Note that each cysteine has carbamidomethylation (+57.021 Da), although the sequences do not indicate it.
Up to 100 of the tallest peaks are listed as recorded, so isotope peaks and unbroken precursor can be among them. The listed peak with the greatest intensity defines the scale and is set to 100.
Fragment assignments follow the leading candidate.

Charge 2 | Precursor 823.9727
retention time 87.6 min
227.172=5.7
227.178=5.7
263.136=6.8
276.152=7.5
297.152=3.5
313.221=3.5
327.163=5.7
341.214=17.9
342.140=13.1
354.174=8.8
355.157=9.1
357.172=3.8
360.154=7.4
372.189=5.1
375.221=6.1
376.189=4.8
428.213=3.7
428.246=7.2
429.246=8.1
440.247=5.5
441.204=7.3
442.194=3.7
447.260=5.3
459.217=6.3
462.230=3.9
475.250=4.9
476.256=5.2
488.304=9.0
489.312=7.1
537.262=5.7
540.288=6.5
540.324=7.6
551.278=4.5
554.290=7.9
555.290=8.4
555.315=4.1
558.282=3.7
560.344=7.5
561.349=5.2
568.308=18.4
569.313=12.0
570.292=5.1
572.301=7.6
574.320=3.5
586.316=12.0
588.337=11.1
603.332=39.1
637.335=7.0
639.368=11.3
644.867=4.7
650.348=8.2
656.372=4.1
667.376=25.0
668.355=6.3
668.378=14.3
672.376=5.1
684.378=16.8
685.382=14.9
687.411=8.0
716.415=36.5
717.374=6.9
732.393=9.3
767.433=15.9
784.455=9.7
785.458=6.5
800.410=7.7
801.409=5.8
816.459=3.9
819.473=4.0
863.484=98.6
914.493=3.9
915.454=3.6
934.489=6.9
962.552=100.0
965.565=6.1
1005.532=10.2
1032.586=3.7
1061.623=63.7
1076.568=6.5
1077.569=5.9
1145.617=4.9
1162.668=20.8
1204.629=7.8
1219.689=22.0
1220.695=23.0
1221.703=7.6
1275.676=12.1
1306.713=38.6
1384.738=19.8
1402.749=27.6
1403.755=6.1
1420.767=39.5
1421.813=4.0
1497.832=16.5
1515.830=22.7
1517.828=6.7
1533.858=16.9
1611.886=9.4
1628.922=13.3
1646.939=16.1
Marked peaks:
y2 +EK: 276.152
y3 +V: 375.221
y4 +L: 488.304
y5 +D: 603.332
y6 +L: 716.415
y7 +F: 863.484
y8 +V: 962.552
y9 +V: 1061.623
y10 +T: 1162.668
y11 +G: 1219.689
y12 +S: 1306.713
y13 +N: 1420.767
y14 +L: 1533.858
y14++: 767.433
b2 +IL: 227.178
b3 +N: 341.214
b4 +S: 428.246
b6 +GT: 586.316
b8 +VV: 784.455
y12-H2O++: 644.867
y13-H2O: 1402.749
y14-H2O: 1515.830
b6-H2O: 568.308
b7-H2O: 667.376
b7-NH3: 668.355
b9-NH3: 914.493
a3: 313.221
p: 1646.939
int. LNSG: 372.189
int. TVVF: 447.260
int. VFLD: 475.250
b6-H2O 13C: 569.313
b7-H2O 13C: 668.378
b8 13C: 785.458
y11 13C: 1220.695
y11 13C2: 1221.703
y13-H2O 13C: 1403.755
Peptide candidates: {"ILNSGTVVFLDLVEK": "99%"}
Error: +1.1 ppm; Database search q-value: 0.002; Precursor neutral mass: 1645.931 Da; Order not fixed by the main ion series: E14-K15

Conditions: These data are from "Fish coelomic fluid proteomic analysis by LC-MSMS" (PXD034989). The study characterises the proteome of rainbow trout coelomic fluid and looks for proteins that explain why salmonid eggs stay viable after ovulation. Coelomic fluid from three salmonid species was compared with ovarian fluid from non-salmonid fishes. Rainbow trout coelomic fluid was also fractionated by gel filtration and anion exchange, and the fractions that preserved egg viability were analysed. Digestion: trypsin. The data come from timsTOF Pro.